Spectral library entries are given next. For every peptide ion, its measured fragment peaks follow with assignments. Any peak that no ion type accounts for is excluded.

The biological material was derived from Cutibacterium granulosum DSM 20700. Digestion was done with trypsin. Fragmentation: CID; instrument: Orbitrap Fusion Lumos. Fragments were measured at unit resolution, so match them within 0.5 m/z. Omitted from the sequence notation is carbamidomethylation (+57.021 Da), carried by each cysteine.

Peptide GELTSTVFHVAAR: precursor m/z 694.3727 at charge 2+
pic 300.12 intensité 14 [b3]
pic 317.25 intensité 36 [y3]
pic 383.22 intensité 20 [b4-H2O]
pic 401.18 intensité 14 [b4]
pic 416.31 intensité 39 [y4]
pic 470.31 intensité 28 [b5-H2O]
pic 553.36 intensité 56 [y5]
pic 554.30 intensité 16 [y5 isotope]
pic 601.52 intensité 39 [y11++]
pic 670.39 intensité 14 [b7-H2O]
pic 685.76 intensité 53 [precursor-H2O++]
pic 700.47 intensité 100 [y6]
pic 799.46 intensité 44 [y7]
pic 817.43 intensité 12 [b8-H2O]
pic 900.56 intensité 19 [y8]
pic 972.55 intensité 18 [b9]
pic 987.57 intensité 50 [y9]
pic 988.68 intensité 34 [y9 isotope]
Match confidence: 0.99